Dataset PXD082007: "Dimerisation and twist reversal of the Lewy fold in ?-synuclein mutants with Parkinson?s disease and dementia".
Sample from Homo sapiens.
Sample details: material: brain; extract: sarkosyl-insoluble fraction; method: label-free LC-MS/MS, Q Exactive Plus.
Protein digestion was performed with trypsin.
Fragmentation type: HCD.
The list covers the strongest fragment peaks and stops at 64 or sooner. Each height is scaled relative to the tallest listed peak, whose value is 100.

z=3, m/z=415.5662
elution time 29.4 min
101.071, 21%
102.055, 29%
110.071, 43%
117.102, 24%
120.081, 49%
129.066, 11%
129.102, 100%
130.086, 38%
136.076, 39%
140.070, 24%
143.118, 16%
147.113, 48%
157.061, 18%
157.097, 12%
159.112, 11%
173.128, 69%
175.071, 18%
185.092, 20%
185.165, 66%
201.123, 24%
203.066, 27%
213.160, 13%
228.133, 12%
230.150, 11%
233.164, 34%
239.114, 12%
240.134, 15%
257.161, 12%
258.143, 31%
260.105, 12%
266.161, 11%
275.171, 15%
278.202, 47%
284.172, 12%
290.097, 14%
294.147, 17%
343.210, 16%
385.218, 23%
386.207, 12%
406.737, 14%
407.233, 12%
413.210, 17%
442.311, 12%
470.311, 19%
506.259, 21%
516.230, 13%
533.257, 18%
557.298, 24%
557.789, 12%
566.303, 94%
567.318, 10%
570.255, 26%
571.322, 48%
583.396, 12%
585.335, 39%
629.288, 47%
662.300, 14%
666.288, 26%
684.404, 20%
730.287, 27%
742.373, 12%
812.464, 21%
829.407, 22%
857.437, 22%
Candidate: LTRVLEEEQK
How sure: 0.99
Not ruled out: none found
Molecular formula: C53H93N15O19
Monoisotopic mass: 1243.6772 Da
Matched intensity: 33%
Bonds covered: 6 of 9
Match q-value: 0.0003
Protein's organism: Homo sapiens
Order taken from the database: T2-V4
Fragment annotation:
147.113,y1
275.171,y2
533.257,y4
662.300,y5
566.303,y9^2
470.311,b4
583.396,b5
129.102,y1-H2O
130.086,y1-NH3
257.161,y2-H2O
258.143,y2-NH3
386.207,y3-H2O
516.230,y4-NH3
857.437,y7-NH3
557.298,y9-H2O^2
557.789,y9-NH3^2
442.311,a4
101.071,imm Q
102.055,imm E